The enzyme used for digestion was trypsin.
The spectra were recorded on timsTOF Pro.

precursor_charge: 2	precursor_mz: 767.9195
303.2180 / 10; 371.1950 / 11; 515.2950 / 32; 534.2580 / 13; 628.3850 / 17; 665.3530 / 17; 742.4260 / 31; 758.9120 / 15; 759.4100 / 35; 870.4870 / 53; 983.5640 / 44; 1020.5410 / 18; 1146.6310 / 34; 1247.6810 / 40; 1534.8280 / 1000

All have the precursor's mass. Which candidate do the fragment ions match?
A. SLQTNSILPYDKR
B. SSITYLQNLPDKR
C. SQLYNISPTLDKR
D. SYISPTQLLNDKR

Option B.

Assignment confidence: 0.99
Fragment ions: 303.2180 [y2], 371.1950 [b4-H2O], 515.2950 [y4], 534.2580 [b5-H2O], 628.3850 [y5], 665.3530 [b6], 742.4260 [y6], 758.9120 [p-H2O(2+)], 759.4100 [p-NH3(2+)], 870.4870 [y7], 983.5640 [y8], 1020.5410 [b9], 1146.6310 [y9], 1247.6810 [y10], 1534.8280 [p]